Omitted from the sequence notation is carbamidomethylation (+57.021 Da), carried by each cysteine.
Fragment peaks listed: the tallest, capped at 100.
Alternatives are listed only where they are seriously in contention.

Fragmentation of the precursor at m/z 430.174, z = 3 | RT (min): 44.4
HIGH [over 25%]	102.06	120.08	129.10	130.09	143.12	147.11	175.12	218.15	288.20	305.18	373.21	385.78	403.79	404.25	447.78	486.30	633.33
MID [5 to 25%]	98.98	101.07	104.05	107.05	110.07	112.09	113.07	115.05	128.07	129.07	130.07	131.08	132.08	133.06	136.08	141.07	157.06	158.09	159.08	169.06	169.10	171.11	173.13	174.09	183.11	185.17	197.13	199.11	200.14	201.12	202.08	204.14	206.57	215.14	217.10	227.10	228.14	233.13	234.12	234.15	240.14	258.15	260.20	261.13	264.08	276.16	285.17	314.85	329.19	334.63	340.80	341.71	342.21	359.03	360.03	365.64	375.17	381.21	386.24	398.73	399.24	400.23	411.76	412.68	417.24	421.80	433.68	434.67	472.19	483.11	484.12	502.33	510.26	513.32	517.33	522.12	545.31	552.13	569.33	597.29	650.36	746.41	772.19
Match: NSLDCEIVSAK plus an iron(III) ion in place of three protons (+52.911 Da), site not determined
Match confidence: 0.90
Source protein: Adenylyl cyclase-associated protein 1 (CAP1, Q01518); Taxon: Homo sapiens
Peak labels: 147.11 (y1), 129.10 (y1-H2O), 305.18 (y3), 130.09 (y1-NH3), 404.25 (y4), 102.06 (imm. E), 218.15 (y2), 200.14 (y2-H2O), 517.33 (y5), 240.14 (VSA-H2O internal), 201.12 (y2-NH3), 202.08 (b2), 483.11 (b4), 386.24 (y4-H2O), 174.09 (a2), 772.19 (b6), 258.15 (VSA internal)

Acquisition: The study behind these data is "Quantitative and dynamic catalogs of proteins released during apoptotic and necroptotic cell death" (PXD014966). The analysed material came from Homo sapiens. The sample: time: 3 h; method: label-free. Protease used: trypsin. Acquired with HCD fragmentation.